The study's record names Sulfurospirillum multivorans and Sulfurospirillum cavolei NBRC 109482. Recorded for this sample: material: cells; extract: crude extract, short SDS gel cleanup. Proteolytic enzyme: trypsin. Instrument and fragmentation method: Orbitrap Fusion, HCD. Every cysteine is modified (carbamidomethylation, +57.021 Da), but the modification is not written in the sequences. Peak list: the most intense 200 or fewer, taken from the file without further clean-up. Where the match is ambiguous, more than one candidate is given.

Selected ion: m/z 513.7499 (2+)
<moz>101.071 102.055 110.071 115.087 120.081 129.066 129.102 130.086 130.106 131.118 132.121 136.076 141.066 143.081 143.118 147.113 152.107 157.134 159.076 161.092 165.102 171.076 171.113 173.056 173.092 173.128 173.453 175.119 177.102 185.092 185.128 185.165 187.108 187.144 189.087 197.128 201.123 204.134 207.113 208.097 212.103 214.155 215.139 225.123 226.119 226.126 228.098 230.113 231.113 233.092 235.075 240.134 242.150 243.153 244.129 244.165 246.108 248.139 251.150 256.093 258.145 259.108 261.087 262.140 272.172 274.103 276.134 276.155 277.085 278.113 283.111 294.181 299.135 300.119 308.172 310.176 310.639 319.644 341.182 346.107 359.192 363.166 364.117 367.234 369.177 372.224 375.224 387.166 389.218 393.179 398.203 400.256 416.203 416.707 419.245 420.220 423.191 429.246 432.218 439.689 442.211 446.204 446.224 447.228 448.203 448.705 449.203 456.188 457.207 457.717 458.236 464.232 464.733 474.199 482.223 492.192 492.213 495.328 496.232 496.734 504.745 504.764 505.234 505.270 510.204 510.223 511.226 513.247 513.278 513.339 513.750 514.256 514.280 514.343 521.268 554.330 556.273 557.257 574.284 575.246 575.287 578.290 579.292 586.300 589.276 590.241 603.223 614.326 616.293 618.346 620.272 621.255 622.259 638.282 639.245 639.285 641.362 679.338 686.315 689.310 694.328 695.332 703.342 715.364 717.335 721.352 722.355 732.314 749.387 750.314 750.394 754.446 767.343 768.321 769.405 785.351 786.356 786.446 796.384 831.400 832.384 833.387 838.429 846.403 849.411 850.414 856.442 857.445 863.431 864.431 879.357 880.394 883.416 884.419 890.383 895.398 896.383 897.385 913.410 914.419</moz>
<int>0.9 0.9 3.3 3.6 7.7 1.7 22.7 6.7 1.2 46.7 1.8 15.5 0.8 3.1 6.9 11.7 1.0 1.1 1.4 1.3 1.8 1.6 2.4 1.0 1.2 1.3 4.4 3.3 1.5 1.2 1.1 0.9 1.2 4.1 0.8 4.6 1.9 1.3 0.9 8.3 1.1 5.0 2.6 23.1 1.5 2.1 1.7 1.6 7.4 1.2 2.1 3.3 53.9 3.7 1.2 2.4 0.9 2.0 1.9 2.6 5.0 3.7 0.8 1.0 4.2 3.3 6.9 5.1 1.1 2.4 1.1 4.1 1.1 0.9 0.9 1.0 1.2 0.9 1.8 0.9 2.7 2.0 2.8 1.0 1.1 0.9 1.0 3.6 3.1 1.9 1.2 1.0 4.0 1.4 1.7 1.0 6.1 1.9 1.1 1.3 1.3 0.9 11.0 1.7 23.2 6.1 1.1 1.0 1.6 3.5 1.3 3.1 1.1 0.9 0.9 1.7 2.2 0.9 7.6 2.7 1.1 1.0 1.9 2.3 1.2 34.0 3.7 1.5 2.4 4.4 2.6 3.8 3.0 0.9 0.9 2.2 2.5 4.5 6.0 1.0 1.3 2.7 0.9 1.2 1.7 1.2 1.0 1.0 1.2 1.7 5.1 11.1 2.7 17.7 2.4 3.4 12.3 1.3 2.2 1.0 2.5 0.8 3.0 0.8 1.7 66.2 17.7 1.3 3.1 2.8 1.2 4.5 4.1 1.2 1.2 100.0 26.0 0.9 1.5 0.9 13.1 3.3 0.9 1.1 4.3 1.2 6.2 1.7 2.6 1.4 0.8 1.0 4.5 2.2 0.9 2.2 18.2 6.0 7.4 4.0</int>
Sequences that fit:
#1 LQFQSM[Oxidation]EK (prob. 99%)
Elemental formula: C44H71N11O15S | Theoretical neutral mass: 1025.4852 Da | Precursor error: +0.1 ppm | Intensity explained: 62% | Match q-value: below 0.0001 | Taxon: Sulfurospirillum multivorans
Peak annotations: Imm-Q (101.07), Imm-E (102.06), Imm-F (120.08), y1-H2O (129.10), y1-NH3 (130.09), y1-H2O isotope (130.11), y1 (147.11), a2 (214.16), b2-NH3 (225.12), b2-NH3 isotope (226.13), int SM[Oxidation] (235.08), b2 (242.15), b2 isotope (243.15), int QF-CO (248.14), y2-H2O (258.15), int QF (276.13), y2 (276.16), int M[Oxidation]E (277.09), y5-H2O 2+ (310.64), y5 2+ (319.64), int SM[Oxidation]E-H2O (346.11), y3-CH4SO (359.19), int FQS (363.17), int SM[Oxidation]E (364.12), b3 (389.22), y6 2+ (393.18), y3 (423.19), y4-CH4SO (446.22), y4-CH4SO isotope (447.23), y7-H2O 2+ (448.20), y7-H2O 2+ isotope (448.71), y7-H2O 2+ 2nd isotope (449.20), y7 2+ (457.21), y4-H2O (492.21), prec-H2O 2+ (504.75), prec-NH3 2+ (505.23), int FQSM[Oxidation] (510.20), y4 (510.22), y4 isotope (511.23), prec 2+ (513.75), y5-CH4SO (574.28), y5-CH4SO isotope (575.29), b5-H2O (586.30), y5-H2O (620.27), y5-NH3 (621.26), y5-NH3 isotope (622.26), y5 (638.28), y5 isotope (639.29), y6-CH4SO (721.35), y6-CH4SO isotope (722.36), y6-H2O (767.34), y6-NH3 (768.32), y6 (785.35), y6 isotope (786.36), y7-CH4SO (849.41), y7-CH4SO isotope (850.41), b7 (880.39), y7-H2O (895.40), y7-NH3 (896.38), y7-NH3 isotope (897.39), y7 (913.41), y7 isotope (914.42)